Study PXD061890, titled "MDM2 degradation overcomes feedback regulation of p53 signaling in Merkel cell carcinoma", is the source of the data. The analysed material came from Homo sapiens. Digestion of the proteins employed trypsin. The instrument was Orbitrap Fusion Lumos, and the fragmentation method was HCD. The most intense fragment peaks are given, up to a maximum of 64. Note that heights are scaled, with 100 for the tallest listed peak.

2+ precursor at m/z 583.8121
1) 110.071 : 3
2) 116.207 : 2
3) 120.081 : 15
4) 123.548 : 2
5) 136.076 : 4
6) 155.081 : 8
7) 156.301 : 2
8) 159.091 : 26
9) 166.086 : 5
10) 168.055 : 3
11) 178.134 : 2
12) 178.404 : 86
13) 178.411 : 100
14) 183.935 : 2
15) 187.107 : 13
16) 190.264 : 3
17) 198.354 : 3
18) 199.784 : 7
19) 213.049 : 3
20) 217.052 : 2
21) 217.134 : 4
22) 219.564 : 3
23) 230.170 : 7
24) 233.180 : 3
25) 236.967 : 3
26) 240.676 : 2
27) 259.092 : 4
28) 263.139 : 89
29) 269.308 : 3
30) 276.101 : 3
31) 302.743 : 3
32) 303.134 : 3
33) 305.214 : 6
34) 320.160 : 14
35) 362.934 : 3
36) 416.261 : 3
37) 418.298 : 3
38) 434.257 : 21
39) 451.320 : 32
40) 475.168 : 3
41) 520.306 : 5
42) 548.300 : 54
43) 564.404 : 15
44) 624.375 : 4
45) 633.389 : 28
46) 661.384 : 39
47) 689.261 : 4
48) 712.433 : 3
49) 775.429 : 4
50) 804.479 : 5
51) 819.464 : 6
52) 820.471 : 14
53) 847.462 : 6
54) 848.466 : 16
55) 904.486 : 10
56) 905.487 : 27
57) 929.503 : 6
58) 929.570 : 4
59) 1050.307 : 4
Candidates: {"[TMTpro]-ENIWGPF": "secure, 98%"}
Modifications: a TMTpro tag on the N-terminus
Monoisotopic mass: 1165.6092 Da
Mass error: +0.3 ppm
Intensity explained: 44%
Backbone bonds with an ion: 6 of 6
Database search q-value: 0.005
Protein: Chromatin-remodeling ATPase INO80 (INO80, Q9ULG1)
Measured neutral mass: 1165.610 Da
Residues whose order the peaks leave open: none
Peaks accounted for:
1) 110.071 : 3 [unknown]
2) 116.207 : 2 [unknown]
3) 120.081 : 15 [immonium F]
4) 123.548 : 2 [unknown]
5) 136.076 : 4 [unknown]
6) 155.081 : 8 [int(GP)]
7) 156.301 : 2 [unknown]
8) 159.091 : 26 [immonium W]
9) 166.086 : 5 [y1]
10) 168.055 : 3 [unknown]
11) 178.134 : 2 [unknown]
12) 178.404 : 86 [unknown]
13) 178.411 : 100 [unknown]
14) 183.935 : 2 [unknown]
15) 187.107 : 13 [unknown]
16) 190.264 : 3 [unknown]
17) 198.354 : 3 [unknown]
18) 199.784 : 7 [unknown]
19) 213.049 : 3 [unknown]
20) 217.052 : 2 [unknown]
21) 217.134 : 4 [unknown]
22) 219.564 : 3 [unknown]
23) 230.170 : 7 [unknown]
24) 233.180 : 3 [unknown]
25) 236.967 : 3 [unknown]
26) 240.676 : 2 [unknown]
27) 259.092 : 4 [unknown]
28) 263.139 : 89 [y2]
29) 269.308 : 3 [unknown]
30) 276.101 : 3 [unknown]
31) 302.743 : 3 [unknown]
32) 303.134 : 3 [unknown]
33) 305.214 : 6 [intact tag]
34) 320.160 : 14 [y3]
35) 362.934 : 3 [unknown]
36) 416.261 : 3 [unknown]
37) 418.298 : 3 [unknown]
38) 434.257 : 21 [b1]
39) 451.320 : 32 [unknown]
40) 475.168 : 3 [unknown]
41) 520.306 : 5 [a2]
42) 548.300 : 54 [b2]
43) 564.404 : 15 [unknown]
44) 624.375 : 4 [unknown]
45) 633.389 : 28 [a3]
46) 661.384 : 39 [b3]
47) 689.261 : 4 [unknown]
48) 712.433 : 3 [unknown]
49) 775.429 : 4 [unknown]
50) 804.479 : 5 [unknown]
51) 819.464 : 6 [a4]
52) 820.471 : 14 [unknown]
53) 847.462 : 6 [b4]
54) 848.466 : 16 [unknown]
55) 904.486 : 10 [b5]
56) 905.487 : 27 [unknown]
57) 929.503 : 6 [unknown]
58) 929.570 : 4 [unknown]
59) 1050.307 : 4 [unknown]